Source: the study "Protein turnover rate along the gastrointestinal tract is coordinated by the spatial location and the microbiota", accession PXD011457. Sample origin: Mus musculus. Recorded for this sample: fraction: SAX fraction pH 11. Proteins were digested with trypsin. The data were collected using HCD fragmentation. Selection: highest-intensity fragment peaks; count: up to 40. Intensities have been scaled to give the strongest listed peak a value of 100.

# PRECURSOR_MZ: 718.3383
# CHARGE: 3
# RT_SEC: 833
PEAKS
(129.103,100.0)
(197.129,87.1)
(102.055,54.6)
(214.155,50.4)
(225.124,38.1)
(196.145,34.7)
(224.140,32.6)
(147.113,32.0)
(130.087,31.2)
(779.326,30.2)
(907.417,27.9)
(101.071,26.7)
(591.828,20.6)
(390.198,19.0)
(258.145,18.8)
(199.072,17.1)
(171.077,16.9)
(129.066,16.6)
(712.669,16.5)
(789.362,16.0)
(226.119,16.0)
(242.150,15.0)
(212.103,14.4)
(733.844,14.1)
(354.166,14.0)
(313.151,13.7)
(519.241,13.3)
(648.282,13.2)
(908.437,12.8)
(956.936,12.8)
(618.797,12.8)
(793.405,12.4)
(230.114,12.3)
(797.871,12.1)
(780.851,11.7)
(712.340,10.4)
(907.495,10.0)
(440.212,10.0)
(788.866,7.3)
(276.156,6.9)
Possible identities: {"QLESTQTESNKKMEENEK": "99%"}
PTMs: none; Molecular formula: C86H145N25O37S; Theoretical neutral mass: 2151.9954 Da; Precursor error: -1.1 ppm; Explained intensity: 70%; Cleavages seen: 11 of 17; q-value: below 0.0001; Protein: Kinesin-1 heavy chain (Kif5b, Q61768); Protein positions: 610-627; Protein's organism: Mus musculus; Observed mass: 2151.993 Da; Residues whose order the peaks leave open: Q1-L2, E3-T5, T7-E8, S9-K11
Assigned peaks: 129.103: y1-H2O; 102.055: imm(E); 214.155: a2; 225.124: b2-NH3; 224.140: b2-H2O; 147.113: y1; 130.087: y1-NH3; 779.326: y6; 907.417: y7; 101.071: a1; 390.198: y3; 258.145: y2-H2O; 712.669: precursor-NH3 3+; 789.362: y13-NH3 2+; 242.150: b2; 212.103: internal TQ-H2O; 733.844: y12 2+; 354.166: b3-NH3; 519.241: y4; 648.282: y5; 618.797: y10 2+; 230.114: internal TQ; 797.871: y13 2+; 712.340: precursor-H2O 3+; 440.212: b4-H2O; 788.866: y13-H2O 2+; 276.156: y2